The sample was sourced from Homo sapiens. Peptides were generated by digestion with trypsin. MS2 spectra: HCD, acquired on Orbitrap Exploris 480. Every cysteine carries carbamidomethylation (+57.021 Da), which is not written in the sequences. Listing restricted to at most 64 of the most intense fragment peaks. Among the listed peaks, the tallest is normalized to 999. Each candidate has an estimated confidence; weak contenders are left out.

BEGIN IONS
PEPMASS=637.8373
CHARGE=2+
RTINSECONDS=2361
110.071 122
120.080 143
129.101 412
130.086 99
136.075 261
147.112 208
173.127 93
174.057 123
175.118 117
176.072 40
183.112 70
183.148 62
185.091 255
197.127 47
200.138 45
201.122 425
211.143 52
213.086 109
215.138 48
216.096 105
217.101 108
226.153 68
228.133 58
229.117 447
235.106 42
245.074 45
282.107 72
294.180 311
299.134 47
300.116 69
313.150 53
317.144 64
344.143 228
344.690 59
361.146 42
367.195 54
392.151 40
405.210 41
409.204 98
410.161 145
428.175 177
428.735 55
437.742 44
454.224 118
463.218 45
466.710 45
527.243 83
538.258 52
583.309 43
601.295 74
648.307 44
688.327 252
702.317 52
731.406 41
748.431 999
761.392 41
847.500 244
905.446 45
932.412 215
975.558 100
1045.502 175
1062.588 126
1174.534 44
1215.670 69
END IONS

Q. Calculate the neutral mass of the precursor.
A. Neutral mass = 2 × (m/z − 1.00728) = 1273.660 Da.

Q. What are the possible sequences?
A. DPSQVPIYSLR, probability 0.99

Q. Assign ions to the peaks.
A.
175.118 → y1
748.431 → y6
847.500 → y7
975.558 → y8
1062.588 → y9
213.086 → b2
300.116 → b3
428.175 → b4
527.243 → b5
731.406 → y6-NH3
282.107 → b3-H2O
410.161 → b4-H2O
185.091 → a2
313.150 → internal-PSQ
136.075 → imm Y

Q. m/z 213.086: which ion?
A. The peak at m/z 213.086 is the ion b2, which here means the first 2 residues (DP), charge 1+.

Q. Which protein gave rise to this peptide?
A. 3'-5' exoribonuclease HELZ2 (HELZ2, Q9BYK8), residues 1480 to 1490.